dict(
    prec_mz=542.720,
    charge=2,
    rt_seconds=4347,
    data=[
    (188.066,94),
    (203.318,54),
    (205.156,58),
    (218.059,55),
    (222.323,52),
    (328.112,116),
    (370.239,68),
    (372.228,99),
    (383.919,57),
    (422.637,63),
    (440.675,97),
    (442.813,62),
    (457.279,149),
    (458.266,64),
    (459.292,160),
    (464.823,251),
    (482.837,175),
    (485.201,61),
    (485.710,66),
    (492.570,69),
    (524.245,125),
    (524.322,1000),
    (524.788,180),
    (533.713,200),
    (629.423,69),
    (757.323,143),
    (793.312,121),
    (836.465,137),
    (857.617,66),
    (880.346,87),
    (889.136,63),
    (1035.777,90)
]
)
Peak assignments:
mz,ion
757.32,y7+
485.20,y9++ +PD
328.11,b3+ +DPD
793.31,b8+
880.35,b9+ +S
440.68,b9++
533.71,parent-H2O++
Proposed sequence: DPDGDGHVSW [very likely]
Elemental formula: C46H61N13O18
Monoisotopic mass: 1083.4258 Da
Intensity explained: 20%
Bonds covered: 4 of 9
Source protein: 45 kDa calcium-binding protein (SDF4, Q9BRK5)
Protein positions: 150-159
Taxon: Homo sapiens
Order taken from the database: P2-D3, G4-V8

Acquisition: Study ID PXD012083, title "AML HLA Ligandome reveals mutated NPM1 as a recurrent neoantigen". Species: Homo sapiens. The sample: material: peripheral blood mononuclear cells; clinical group: acute myeloid leukemia; extract: HLA-bound peptides (immunoprecipitation). The peptides were not produced by a protease digestion step. The experiment used CID for fragmentation.